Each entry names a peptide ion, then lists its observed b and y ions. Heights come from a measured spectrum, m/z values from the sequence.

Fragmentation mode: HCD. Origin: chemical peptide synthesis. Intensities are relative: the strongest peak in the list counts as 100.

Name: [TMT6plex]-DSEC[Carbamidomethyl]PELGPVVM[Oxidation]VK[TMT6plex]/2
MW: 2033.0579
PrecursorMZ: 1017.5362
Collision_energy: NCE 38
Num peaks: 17
345.20 81 b1+
376.28 100 y1+
432.23 45 b2+
475.34 46 y2+
561.27 95 b3+
622.38 6 y3+
721.30 90 b4+
721.45 5 y4+
818.36 8 b5+
917.57 2 y6+
947.40 72 b6+
974.59 3 y7+
1060.48 33 b7+
1117.50 36 b8+
1214.56 4 b9+
1313.62 9 b10+
1412.69 4 b11+

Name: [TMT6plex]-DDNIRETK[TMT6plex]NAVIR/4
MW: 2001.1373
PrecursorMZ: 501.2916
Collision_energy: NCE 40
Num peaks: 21
175.12 100 y1+
288.20 7 y2+
345.20 33 b1+
387.27 7 y3+
422.23 8 b5++
458.31 10 y4+
460.22 75 b2+
465.31 12 y6++
476.97 5 y10+++
477.60 13 b8+++
514.98 53 y11+++
515.62 35 b9+++
515.83 23 y7++
539.30 47 b10+++
553.32 23 y12+++
572.32 40 b11+++
574.27 58 b3+
580.35 40 y8++
610.02 27 b12+++
687.35 12 b4+
808.44 7 b10++

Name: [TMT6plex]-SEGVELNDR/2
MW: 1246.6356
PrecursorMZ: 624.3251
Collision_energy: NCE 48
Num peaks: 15
175.12 100 y1+
290.15 9 y2+
317.20 18 b1+
404.19 5 y3+
446.24 20 b2+
503.27 52 b3+
517.27 17 y4+
602.33 35 b4+
646.32 3 y5+
731.38 34 b5+
745.38 1 y6+
802.41 9 y7+
844.46 2 b6+
931.45 2 y8+
958.50 1 b7+

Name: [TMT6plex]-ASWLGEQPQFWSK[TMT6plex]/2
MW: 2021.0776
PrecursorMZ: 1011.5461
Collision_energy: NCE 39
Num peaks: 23
301.21 55 b1+
376.28 60 y1+
388.24 89 b2+
463.31 76 y2+
574.32 90 b3+
575.32 12 y7++
649.39 59 y3+
687.40 56 b4+
744.42 35 b5+
796.46 39 y4+
873.47 68 b6+
924.51 7 y5+
1001.53 69 b7+
1021.57 100 y6+
1098.58 2 b8+
1149.63 8 y7+
1226.64 13 b9+
1278.67 3 y8+
1335.69 24 y9+
1373.71 6 b10+
1448.77 7 y10+
1559.78 2 b11+
1721.88 2 y12+